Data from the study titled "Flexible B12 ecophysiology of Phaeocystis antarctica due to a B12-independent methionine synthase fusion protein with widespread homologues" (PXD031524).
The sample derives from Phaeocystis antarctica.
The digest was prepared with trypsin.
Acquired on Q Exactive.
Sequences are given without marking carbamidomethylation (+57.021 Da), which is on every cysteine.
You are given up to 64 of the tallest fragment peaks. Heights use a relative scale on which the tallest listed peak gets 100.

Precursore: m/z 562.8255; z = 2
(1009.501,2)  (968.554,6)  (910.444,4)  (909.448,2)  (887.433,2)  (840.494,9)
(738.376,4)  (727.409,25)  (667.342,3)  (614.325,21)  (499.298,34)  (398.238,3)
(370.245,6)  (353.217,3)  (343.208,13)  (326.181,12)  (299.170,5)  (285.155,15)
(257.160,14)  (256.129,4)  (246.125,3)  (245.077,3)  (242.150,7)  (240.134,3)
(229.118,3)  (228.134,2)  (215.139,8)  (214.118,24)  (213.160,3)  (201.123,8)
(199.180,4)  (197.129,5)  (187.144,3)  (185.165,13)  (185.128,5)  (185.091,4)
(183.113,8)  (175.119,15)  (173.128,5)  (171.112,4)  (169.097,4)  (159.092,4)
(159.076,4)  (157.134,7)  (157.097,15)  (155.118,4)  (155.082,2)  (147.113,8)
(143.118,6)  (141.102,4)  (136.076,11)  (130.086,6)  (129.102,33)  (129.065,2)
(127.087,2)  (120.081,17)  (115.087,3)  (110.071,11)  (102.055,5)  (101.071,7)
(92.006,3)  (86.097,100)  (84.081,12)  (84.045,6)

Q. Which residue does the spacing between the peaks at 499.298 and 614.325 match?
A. The gap comes to 115.027. The residue that fits is aspartate (D), residue mass 115.027.

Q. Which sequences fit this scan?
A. GVGAIIDGVPAR
Est. probability: 99%

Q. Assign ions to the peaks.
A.
imm L/I: 86.097
y5+: 499.298
a2+: 129.102
y7+: 727.409
b3+: 214.118
y6+: 614.325
b2+: 157.097
b4+: 285.155
y1+: 175.119
a4+: 257.160
y3+: 343.208
y3-NH3+: 326.181
y8+: 840.494
int(ID-CO): 201.123
int(GA-CO): 101.071
int(GAI): 242.150
int(AI-CO): 157.134
y10+: 968.554
a5+: 370.245
int(AI): 185.128
int(VP): 197.129
int(PA): 169.097
int(PA-CO): 141.102
b5+: 398.238
int(ID): 229.118
int(GA): 129.065
int(VGA): 228.134